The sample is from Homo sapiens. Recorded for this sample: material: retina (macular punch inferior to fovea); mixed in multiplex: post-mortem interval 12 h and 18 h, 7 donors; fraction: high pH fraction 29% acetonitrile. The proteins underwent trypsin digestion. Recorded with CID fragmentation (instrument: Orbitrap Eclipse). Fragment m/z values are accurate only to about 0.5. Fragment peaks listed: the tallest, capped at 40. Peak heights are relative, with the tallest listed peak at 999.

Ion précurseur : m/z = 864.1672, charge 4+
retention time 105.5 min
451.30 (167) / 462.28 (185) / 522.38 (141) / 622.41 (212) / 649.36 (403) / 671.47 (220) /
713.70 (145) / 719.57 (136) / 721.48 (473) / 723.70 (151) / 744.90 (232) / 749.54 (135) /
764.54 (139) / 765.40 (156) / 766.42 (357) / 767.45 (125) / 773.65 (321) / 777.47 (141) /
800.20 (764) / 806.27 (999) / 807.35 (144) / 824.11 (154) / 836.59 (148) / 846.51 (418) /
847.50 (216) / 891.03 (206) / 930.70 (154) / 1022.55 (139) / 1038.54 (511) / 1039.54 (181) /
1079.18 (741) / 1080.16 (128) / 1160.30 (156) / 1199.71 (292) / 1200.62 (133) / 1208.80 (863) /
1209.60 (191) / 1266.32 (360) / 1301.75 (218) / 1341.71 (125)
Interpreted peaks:
806.27 → y20+++
1208.80 → y20++
1079.18 → b16++
1038.54 → b7
721.48 → b4
649.36 → y11++
1266.32 → y21++
766.42 → y6
1199.71 → y20-H2O++
1301.75 → y22++
622.41 → b3
1039.54 → b7 M+1
1160.30 → y19++
824.11 → b12++
1022.55 → b15++
767.45 → y6 M+1
Interpretation: [+304.2071]-FAVVMADPPWDIHMELPYGTLTDDEMR (0.90)
Theoretical neutral mass: 3452.6416 Da; Bond coverage: 10 of 26; Precursor neutral mass: 3452.640 Da